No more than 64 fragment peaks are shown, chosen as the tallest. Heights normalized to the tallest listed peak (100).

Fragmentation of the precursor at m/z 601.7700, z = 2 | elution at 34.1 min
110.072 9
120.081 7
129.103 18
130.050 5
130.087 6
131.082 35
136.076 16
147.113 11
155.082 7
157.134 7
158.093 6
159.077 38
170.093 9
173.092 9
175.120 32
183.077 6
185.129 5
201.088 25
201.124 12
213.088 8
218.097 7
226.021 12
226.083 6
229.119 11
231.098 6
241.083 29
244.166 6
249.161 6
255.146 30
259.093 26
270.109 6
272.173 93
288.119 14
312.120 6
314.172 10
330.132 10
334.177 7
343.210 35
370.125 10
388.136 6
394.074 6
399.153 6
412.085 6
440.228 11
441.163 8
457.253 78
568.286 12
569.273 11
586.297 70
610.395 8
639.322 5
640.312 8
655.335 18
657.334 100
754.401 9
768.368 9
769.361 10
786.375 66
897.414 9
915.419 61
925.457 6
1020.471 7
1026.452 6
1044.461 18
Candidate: SAEEEAENAPR - almost certain
Mods: none
Formula: C47H75N15O22
Monoisotopic mass: 1201.5211 Da
Share of listed intensity explained: 77%
Bond coverage: 9 of 10
Observed mass: 1201.525 Da
Residues the ladder does not order: S1-A2
Annotation:
131.082 → a2
158.093 → y1-NH3
159.077 → b2
173.092 → int(AE-CO)
175.120 → y1
183.077 → int(AE-H2O)
201.088 → int(AE)
231.098 → int(EE-CO)
241.083 → int(EE-H2O)
255.146 → y2-NH3
259.093 → int(EE)
270.109 → b3-H2O
272.173 → y2
288.119 → b3
312.120 → int(AEE-H2O)
330.132 → int(AEE)
343.210 → y3
370.125 → int(EEE-H2O)
388.136 → int(EEE)
399.153 → b4-H2O
440.228 → y4-NH3
457.253 → y4
568.286 → y5-H2O
569.273 → y5-NH3
586.297 → y5
639.322 → y6-H2O
640.312 → y6-NH3
657.334 → y6
768.368 → y7-H2O
786.375 → y7
897.414 → y8-H2O
915.419 → y8
1026.452 → y9-H2O
1044.461 → y9

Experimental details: Sample source (organism): Homo sapiens. Fragmentation type: HCD.